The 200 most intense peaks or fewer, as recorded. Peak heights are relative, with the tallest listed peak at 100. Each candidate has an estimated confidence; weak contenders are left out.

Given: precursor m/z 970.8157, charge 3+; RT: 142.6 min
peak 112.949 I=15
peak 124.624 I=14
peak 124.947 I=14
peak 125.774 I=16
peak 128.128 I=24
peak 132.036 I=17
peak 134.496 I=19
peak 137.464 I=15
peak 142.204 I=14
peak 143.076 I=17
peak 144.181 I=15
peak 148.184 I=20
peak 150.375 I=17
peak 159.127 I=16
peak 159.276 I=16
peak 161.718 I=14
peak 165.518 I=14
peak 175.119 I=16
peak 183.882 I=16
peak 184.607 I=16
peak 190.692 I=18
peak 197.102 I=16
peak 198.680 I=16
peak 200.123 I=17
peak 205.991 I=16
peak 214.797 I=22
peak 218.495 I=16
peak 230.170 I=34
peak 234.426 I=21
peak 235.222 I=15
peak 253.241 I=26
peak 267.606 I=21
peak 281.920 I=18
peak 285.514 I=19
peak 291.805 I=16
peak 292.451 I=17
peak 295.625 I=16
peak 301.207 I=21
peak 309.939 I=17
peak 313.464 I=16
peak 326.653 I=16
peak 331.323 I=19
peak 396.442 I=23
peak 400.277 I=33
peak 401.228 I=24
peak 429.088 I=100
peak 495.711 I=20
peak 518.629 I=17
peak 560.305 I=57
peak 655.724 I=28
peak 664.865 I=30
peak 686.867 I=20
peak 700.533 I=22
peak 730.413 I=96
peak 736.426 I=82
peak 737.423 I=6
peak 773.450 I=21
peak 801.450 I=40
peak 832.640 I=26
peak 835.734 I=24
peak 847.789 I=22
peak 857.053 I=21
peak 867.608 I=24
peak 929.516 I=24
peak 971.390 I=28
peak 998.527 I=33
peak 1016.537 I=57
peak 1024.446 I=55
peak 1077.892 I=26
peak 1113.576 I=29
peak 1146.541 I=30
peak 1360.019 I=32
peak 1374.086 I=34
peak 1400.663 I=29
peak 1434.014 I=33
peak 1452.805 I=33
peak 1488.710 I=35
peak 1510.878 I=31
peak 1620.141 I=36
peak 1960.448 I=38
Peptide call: (+229.16)-AVC(+57.02)LGAQSIQAGESSVVVAGGMESMSR (90%)
Modifications: a TMT 6/10/11-plex tag on the N-terminus and carbamidomethylation on C3; Elemental formula: C116[13C]4H205N34[15N]O42S3; Intensity explained: 26%; Bond coverage: 10 of 26; Precursor neutral mass: 2909.425 Da
Fragment matches: 730.413 = b5, 560.305 = b3, 1016.537 = b8, 1024.446 = y10, 801.450 = b6, 230.170 = intact tag, 998.527 = b8-H2O, 400.277 = b2, 128.128 = tag reporter, 929.516 = b7, 301.207 = b1, 773.450 = a6, 197.102 = y3++, 175.119 = y1

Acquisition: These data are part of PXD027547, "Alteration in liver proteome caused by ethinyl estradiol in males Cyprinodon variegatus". Taxonomy: Cyprinodon variegatus. Sample details: run type: fraction series; material: liver; sex: male; TMT mix: 5 ethinyl estradiol 100 ng/L pools and 5 solvent control (DMSO) pools; time: 7 days exposure. Proteolysis was carried out with trypsin. What were the spectra measured on? LTQ Orbitrap Elite.